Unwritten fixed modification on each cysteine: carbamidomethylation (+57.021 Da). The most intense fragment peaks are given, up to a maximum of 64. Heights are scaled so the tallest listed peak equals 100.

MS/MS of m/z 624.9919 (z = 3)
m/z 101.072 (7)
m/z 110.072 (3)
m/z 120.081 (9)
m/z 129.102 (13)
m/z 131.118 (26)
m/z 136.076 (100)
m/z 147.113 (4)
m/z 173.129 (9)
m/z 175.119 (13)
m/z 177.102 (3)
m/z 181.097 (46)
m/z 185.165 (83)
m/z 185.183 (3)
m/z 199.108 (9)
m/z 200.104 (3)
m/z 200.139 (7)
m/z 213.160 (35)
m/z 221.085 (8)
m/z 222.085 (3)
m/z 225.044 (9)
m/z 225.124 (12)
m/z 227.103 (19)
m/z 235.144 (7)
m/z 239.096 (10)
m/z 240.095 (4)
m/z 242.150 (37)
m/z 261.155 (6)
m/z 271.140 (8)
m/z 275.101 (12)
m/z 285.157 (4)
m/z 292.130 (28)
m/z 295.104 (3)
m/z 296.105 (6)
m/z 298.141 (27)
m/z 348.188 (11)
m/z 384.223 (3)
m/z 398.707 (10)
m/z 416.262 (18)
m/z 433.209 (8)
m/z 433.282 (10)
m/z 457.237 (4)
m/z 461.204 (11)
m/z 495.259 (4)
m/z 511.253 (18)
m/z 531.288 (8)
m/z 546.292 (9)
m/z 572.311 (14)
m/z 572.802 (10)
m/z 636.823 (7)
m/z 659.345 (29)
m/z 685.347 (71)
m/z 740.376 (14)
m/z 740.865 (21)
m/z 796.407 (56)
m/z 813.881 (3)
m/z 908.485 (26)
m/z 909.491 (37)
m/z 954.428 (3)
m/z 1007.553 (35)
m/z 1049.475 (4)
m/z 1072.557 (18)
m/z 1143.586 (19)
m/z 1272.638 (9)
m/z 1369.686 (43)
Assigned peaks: 101.072: immonium Q; 110.072: immonium H; 136.076: immonium Y; 175.119: y1; 185.165: a2; 199.108: int(PE-CO); 213.160: b2; 227.103: int(PE); 292.130: int(YQ); 298.141: int(PEA); 398.707: y6++; 416.262: y3; 461.204: int(PEAY); 531.288: y4; 636.823: y10++; 659.345: y5; 685.347: y11++; 740.376: y12-H2O++; 740.865: y12-NH3++; 796.407: y6; 909.491: y7; 1072.557: y8; 1143.586: y9; 1272.638: y10; 1369.686: y11
Assignment: IVYQPEAYLHQDLQR
How sure: near certain
Close rivals: n/a
Mods: none
Calculated mass: 1871.9530 Da
Error: +0.5 ppm
Bonds covered: 11 of 14
From protein: Membrane protein (CD630_20560, Q188C6)
Observed mass: 1871.954 Da
Stretches of unproven order: I1-V2, Y3-Q4, L13-Q14
Probable second peptide in the scan: LQVGNLIYSNK [z=2] - 147.113: y1; 242.150: b2; 261.155: y2; 348.188: y3; 511.253: y4; 908.485: y8; 1007.553: y9

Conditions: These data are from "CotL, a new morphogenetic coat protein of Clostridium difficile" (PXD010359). The biological material was derived from Clostridioides difficile 630. Recorded for this sample: strain: 630; material: spores; extract: total spore proteins, urea 8 M. Proteins were cut into peptides with trypsin. Spectra from Q Exactive HF, fragmentation method HCD.